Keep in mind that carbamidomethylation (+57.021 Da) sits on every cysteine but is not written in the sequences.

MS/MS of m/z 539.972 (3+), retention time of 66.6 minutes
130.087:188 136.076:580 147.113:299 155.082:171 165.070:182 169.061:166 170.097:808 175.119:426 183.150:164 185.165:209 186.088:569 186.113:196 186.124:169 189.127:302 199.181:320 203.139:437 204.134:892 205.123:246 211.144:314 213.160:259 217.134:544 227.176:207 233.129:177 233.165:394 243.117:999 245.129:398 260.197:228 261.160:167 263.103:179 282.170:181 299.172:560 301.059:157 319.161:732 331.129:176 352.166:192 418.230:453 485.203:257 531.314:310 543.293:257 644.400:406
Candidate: QGIPFFGQVLLVDGK
Posterior probability: 98%
Modifications: none | Chemical formula: C77H120N18O20 | Calculated monoisotopic mass: 1616.8926 Da | Cleavages seen: 9 of 14 | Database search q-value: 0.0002 | Protein: Alpha-2-macroglobulin (A2M, F6RI47) | Location: 361-375 | Protein's organism: Equus caballus | Measured neutral mass: 1616.894 Da | Order not fixed by the main ion series: Q1-G2, P4-F5, F6-V9
Annotation: 147.113 y1; 204.134 y2; 319.161 y3; 418.230 y4; 531.314 y5; 644.400 y6; 186.088 b2; 299.172 b3; 543.293 b5; 130.087 y1-17; 186.124 y2-18; 169.061 b2-17; 352.166 int. FFG

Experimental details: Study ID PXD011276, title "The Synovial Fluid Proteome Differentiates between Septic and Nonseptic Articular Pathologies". Origin (species): Equus caballus. Conditions of this sample: material: synovial fluid; health: osteochondrosis; extract: ProteoMiner low-abundance protein enrichment, on-bead tryptic digest. Digestion of the proteins employed trypsin. The experiment used Q Exactive as its mass spectrometer.